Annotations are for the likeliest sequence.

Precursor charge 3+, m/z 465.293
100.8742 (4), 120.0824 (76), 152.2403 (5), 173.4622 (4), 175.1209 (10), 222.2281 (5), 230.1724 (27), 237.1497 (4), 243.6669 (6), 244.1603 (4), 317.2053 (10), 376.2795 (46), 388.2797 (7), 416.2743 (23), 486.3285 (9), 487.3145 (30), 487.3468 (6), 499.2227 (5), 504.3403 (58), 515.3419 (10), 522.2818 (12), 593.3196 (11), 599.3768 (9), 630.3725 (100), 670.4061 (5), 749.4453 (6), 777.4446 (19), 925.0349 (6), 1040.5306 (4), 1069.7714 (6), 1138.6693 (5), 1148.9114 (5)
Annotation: 376.2795 is y1 +K(tmt), 504.3403 is y2 +Q, 317.2053 is b1 +(tmt)-S, 416.2743 is b2 +V, 515.3419 is b3 +V, 630.3725 is b4 +D, 777.4446 is b5 +F, 486.3285 is y2-H2O, 487.3145 is y2-NH3, 244.1603 is y2-NH3²⁺, 388.2797 is a2, 487.3468 is a3, 749.4453 is a5, 120.0824 is F immonium, 230.1724 is cleaved tag
Top hit: (tmt)-SVVDFIQK(tmt) - secure, 99%
PTMs: a TMT 6/10/11-plex tag on the N-terminus and a TMT 6/10/11-plex tag on K8 | Chemical formula: C59[13C]8H110N12[15N]2O17 | Theoretical neutral mass: 1392.8382 Da | Explained intensity: 80% | Bond coverage: 7 of 7 | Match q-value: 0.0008 | Neutral mass: 1392.857 Da

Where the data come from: Sample conditions: organism: Mus musculus; material: skin; treatment: vehicle (propylene glycol, ethanol, water); time: 1 week; fraction: 4. Peptides were produced with trypsin as the protease. Spectra were acquired by HCD fragmentation; the instrument was Q Exactive.